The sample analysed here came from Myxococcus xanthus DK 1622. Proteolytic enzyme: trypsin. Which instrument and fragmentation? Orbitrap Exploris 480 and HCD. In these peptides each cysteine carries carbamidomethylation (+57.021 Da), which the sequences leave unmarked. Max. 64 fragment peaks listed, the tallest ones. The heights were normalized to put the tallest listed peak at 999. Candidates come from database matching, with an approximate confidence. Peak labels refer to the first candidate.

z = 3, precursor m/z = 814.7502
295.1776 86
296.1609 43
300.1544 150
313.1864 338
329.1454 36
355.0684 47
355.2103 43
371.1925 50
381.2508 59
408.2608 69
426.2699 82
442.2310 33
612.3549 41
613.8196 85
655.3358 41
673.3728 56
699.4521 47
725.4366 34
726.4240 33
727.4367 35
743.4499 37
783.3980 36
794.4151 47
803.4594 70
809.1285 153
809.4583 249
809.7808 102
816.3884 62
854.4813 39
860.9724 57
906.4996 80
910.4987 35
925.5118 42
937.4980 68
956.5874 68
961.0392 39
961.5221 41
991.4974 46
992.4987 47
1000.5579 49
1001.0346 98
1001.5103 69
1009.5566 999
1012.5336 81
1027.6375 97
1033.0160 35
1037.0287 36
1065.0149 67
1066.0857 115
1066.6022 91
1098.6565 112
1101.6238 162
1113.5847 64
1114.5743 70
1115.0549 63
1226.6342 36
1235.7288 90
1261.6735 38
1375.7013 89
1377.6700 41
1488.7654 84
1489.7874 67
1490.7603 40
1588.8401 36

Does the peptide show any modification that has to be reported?
None.

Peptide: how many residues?
Length: 24 residues.

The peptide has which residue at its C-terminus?
Residue: lysine (K).

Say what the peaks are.
mz,ion
355.2103,y(3) +HAK
612.3549,y(6) +SVA
725.4366,y(7) +L
854.4813,y(8) +E
925.5118,y(9) +A
1012.5336,y(10) +S
1113.5847,y(11) +T
1375.7013,y(13) +DF
1488.7654,y(14) +I
794.4151,y(15)++ +V
1001.0346,y(19)++
300.1544,b(3) +ALD
371.1925,b(4) +A
442.2310,b(5) +A
992.4987,y(19)-NH3++

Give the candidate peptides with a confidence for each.
ALDAAQADVVIDFTSAELSVAHAK
Probability: 90%
Competing matches: n/a
Looks chimeric with: QLAIPTVDLEQHAASAVVLQALR, charge 3, m/z 815.13; its peaks: b(3) 313.1864, b(4) 426.2699, y(6) 699.4521, y(9) 956.5874, y(12) 1235.7288